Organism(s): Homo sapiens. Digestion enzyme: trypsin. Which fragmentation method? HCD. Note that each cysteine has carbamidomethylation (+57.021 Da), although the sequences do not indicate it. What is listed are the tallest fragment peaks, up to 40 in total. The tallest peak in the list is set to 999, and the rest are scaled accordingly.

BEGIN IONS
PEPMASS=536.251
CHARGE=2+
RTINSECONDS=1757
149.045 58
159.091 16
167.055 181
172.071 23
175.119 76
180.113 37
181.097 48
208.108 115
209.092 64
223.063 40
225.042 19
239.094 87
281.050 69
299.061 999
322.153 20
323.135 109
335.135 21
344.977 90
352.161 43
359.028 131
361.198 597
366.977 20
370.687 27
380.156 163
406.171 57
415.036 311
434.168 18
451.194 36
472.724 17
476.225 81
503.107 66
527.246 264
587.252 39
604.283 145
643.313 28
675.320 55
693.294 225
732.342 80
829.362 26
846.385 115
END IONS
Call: QPNGAQDWR
Reliability: 0.99
Alternatives: nothing close
Calculated monoisotopic mass: 1070.4894 Da
Cleavages seen: 7 of 8
Order not shown by the fragments: Q1-P2
Peak annotations: 159.091 [immonium W]; 172.071 [internal NG]; 175.119 [y(1)]; 208.108 [b(2)-H2O]; 209.092 [b(2)-NH3]; 322.153 [b(3)-H2O]; 323.135 [b(3)-NH3]; 361.198 [y(2)]; 380.156 [b(4)-NH3]; 451.194 [b(5)-NH3]; 476.225 [y(3)]; 527.246 [precursor-H2O^2]; 587.252 [y(4)-NH3]; 604.283 [y(4)]; 675.320 [y(5)]; 693.294 [b(7)-H2O]; 732.342 [y(6)]; 829.362 [y(7)-NH3]; 846.385 [y(7)]